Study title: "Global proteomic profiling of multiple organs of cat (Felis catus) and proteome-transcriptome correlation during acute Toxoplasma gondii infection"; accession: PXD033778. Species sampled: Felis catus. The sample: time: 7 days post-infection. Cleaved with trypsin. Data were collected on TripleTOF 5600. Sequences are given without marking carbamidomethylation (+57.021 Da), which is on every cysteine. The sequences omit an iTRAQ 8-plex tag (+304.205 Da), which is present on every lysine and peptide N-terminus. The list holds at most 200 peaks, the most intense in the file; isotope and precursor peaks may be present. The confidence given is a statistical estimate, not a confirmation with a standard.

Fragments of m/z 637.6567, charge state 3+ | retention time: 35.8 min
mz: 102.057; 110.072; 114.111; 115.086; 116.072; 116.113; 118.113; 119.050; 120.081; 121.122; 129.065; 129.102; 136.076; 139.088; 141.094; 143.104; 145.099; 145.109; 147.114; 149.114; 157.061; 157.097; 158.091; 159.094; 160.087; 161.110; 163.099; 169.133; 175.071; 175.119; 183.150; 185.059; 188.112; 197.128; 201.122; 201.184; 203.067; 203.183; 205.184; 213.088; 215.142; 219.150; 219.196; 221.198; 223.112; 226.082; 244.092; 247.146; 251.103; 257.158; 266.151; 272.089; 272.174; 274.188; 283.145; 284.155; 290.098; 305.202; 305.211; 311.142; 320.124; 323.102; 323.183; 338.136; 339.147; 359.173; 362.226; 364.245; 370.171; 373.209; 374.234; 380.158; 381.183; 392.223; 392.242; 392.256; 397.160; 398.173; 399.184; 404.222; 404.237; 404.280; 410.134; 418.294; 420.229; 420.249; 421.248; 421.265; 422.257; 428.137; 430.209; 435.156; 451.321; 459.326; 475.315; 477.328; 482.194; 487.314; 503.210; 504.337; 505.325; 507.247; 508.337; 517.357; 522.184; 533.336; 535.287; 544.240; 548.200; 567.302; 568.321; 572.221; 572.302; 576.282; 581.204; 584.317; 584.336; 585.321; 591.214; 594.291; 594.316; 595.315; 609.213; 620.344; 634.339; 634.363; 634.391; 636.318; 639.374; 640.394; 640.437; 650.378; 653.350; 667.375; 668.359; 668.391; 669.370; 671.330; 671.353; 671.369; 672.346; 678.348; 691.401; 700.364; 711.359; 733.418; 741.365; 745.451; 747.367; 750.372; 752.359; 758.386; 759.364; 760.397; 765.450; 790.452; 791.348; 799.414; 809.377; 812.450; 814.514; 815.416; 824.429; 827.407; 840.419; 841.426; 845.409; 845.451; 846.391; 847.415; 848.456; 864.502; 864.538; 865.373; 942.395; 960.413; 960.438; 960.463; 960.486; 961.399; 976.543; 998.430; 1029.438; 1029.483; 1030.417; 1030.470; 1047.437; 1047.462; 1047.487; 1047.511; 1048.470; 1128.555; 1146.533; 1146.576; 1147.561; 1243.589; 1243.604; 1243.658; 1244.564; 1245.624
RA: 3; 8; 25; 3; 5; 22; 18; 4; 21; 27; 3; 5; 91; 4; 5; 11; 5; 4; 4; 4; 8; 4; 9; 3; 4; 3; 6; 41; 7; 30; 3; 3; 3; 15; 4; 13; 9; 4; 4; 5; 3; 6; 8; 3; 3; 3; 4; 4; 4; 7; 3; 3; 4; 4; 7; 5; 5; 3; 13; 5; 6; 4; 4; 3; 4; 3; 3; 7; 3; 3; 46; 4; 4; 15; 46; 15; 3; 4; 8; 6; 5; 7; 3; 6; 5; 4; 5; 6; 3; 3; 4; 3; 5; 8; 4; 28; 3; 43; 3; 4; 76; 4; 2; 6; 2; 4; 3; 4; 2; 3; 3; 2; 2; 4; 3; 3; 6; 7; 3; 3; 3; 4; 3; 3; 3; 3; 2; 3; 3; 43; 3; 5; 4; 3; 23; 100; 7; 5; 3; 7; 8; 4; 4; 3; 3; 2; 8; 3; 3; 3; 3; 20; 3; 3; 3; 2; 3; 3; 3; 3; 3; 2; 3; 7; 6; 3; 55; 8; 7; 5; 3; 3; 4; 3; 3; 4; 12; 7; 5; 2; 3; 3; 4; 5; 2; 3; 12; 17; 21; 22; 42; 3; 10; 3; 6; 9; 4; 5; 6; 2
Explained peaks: 175.119 = y1 +R; 274.188 = y2 +V; 421.248 = y3 +F; 584.317 = y4 +Y; 671.353 = y5 +S; 758.386 = y6 +S; 845.409 = y7 +S; 960.438 = y8 +D; 1047.462 = y9 +S; 1146.533 = y10 +V; 1243.589 = y11 +P; 507.247 = y13^3 +LY; 392.242 = b1 +S; 505.325 = b2 +L; 668.391 = b3 +Y; 765.450 = b4 +P; 864.502 = b5 +V; 158.091 = y1-17; 257.158 = y2-17; 404.222 = y3-17; 284.155 = y4-17^2; 741.365 = y6-17; 827.407 = y7-18; 1029.438 = y9-18; 487.314 = b2-18; 650.378 = b3-18; 364.245 = a1; 477.328 = a2; 640.394 = a3; 157.061 = internal SS-18; 169.133 = internal PV-28; 175.071 = internal SS; 197.128 = internal PV; 203.067 = internal SD; 251.103 = internal SY; 272.089 = internal SDS-18; 290.098 = internal SDS; 399.184 = internal PVSD; 136.076 = imm. Y; 305.211 = intact tag; 114.111 = reporter; 116.113 = reporter; 118.113 = reporter; 121.122 = reporter
First choice: SLYPVSDSSSYFVR
ID confidence: 0.90
Modifications: only the fixed ones
Molecular formula: C80[13C]7H131N20[15N]O27
Theoretical neutral mass: 1909.9728 Da
Source protein: Phosphatidylinositol glycan anchor biosynthesis class T (PIGT, A0ABI8A5R6)
Position in protein: 494-507
Species: Felis catus